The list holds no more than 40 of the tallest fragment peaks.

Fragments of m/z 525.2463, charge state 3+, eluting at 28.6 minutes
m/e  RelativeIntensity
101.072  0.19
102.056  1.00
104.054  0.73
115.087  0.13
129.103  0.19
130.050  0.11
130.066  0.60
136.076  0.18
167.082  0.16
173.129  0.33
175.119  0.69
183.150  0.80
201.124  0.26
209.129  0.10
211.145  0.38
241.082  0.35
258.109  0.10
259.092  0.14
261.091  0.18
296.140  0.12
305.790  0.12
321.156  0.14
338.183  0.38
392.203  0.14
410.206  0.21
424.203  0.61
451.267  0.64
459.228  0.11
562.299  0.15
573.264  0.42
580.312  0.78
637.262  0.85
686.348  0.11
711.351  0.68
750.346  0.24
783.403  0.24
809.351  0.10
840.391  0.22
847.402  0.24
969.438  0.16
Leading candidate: K[Hex]WQEEMELYR 0.85
Modifications: a hexose on K1
Elemental formula: C69H104N16O24S
Theoretical neutral mass: 1572.7130 Da
Mass error: +2.6 ppm
Share of listed intensity explained: 46%
Protein: Apolipoprotein A-I (APOA1, P02647)
Protein positions: 131-140
Taxon: Homo sapiens
Order not shown by the fragments: K1-Q3
Peak identities: Imm-Q = 101.072; Imm-E = 102.056; Imm-M = 104.054; Imm-Y = 136.076; y1 = 175.119; y2-NH3 = 321.156; y2 = 338.183; y3 = 451.267; b2-H2O = 459.228; y4-H2O = 562.299; y4 = 580.312; y5 = 711.351; y6 = 840.391; y7 = 969.438

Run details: The sample was prepared from Homo sapiens. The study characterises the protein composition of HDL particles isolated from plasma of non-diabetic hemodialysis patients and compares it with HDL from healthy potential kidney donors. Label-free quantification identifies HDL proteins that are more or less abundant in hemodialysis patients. Sample conditions: material: HDL from plasma; clinical group: healthy control (potential kidney donor). The protein sample was treated with trypsin for digestion. Run on Q Exactive.